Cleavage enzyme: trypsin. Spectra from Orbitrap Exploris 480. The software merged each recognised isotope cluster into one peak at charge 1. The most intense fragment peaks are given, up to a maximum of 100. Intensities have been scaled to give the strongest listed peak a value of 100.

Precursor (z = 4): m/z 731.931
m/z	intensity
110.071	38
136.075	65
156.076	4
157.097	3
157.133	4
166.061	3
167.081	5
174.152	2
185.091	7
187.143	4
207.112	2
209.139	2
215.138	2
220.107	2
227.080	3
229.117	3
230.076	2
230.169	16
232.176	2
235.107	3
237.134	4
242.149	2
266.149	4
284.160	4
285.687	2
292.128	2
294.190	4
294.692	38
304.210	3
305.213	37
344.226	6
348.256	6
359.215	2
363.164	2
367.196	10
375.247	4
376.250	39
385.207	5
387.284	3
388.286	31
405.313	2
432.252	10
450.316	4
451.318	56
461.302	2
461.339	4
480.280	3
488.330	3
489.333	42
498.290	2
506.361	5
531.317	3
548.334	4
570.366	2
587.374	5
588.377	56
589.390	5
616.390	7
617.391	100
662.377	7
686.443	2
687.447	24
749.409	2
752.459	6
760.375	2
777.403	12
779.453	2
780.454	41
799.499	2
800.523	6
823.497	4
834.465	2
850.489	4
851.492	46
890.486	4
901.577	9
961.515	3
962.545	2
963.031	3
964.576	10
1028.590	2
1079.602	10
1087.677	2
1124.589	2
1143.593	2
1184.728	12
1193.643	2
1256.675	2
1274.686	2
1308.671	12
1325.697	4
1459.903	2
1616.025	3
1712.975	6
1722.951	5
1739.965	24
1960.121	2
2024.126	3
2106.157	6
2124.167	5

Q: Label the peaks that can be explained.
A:
451.318: y1
588.377: y2
294.692: y2++
687.447: y3
344.226: y3++
800.523: y4
901.577: y5
1087.677: y7
1184.728: y8
850.489: y17+++
376.250: b1
489.333: b2
617.391: b3
780.454: b4
851.492: b5
964.576: b6
1079.602: b7
1193.643: b8
1308.671: b9
963.031: b12++
2024.126: b13
570.366: y2-H2O
834.465: b5-NH3
1722.951: b10-H2O
348.256: a1
461.339: a2
752.459: a4
823.497: a5
157.097: internal PS-CO
167.081: internal PS-H2O
185.091: internal PS
187.143: internal TI-CO
207.112: internal YA-CO
209.139: internal VH-CO
215.138: internal TI
229.117: internal ID
230.076: internal DN
235.107: internal YA
237.134: internal VH
242.149: internal IQ
266.149: internal PSV-H2O
284.160: internal PSV
292.128: internal QY
363.164: internal QYA
385.207: internal PSVT
498.290: internal PSVTI
548.334: internal DK[TMTpro]
662.377: internal NDK[TMTpro]
777.403: internal DNDK[TMTpro]
110.071: imm H
136.075: imm Y
305.213: intact tag

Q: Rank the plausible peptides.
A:
* [TMTpro]-AIQYAIDNDK[TMTpro]PSVTIVHK[TMTpro] | confident, 99%

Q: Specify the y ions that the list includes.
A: y1, y2, y3, y4, y5, y7, y8 and y17.